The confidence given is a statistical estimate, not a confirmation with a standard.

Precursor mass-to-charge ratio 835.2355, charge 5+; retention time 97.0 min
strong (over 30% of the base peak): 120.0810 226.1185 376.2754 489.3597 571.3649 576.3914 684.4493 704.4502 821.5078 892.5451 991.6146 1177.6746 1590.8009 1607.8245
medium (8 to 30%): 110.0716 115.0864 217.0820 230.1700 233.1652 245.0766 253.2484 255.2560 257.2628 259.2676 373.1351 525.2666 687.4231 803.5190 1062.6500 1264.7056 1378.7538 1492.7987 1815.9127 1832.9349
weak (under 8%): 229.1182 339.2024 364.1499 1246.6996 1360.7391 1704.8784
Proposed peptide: (tmt)-LLN(deam)LHAVADSNNDPQLADFIESEFLDEQVQSIK(tmt)
Certainty: very likely
Modified residues: a TMT 6/10/11-plex tag on the N-terminus, deamidation on N3 and a TMT 6/10/11-plex tag on K33 | Calculated monoisotopic mass: 4171.1367 Da | Error: +1.1 ppm | Intensity explained: 90% | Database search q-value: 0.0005 | Precursor neutral mass: 4171.141 Da | Order not fixed by the main ion series: L1-N3, L16-Q28
Marked peaks:
- 1607.82: b13
- 892.55: b6
- 376.28: y1
- 821.51: b5
- 571.36: b3
- 576.39: y3
- 1177.67: b9
- 991.61: b7
- 704.45: y4
- 120.08: immonium F
- 684.45: b4
- 226.12: int PQ
- 1590.80: b13-NH3
- 489.36: y2
- 1062.65: b8
- 230.17: whole tag
- 110.07: immonium H
- 1492.80: b12
- 803.52: y5
- 525.27: int PQLAD
- 1832.93: b15
- 1264.71: b10
- 687.42: y4-NH3
- 217.08: int ES
- 1378.75: b11
- 1815.91: b15-NH3
- 373.14: int DEQ
- 245.08: int DE
- 1246.70: b10-H2O
- 339.20: int PQL
- 1704.88: b14
- 364.15: int SEF
- 229.12: int LN(deam)
- 1360.74: b11-H2O

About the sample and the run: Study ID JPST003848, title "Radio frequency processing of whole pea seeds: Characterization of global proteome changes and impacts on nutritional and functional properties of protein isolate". The sample comes from Lathyrus oleraceus subsp. oleraceus. Protein cleavage by trypsin. Spectrometer: Q Exactive.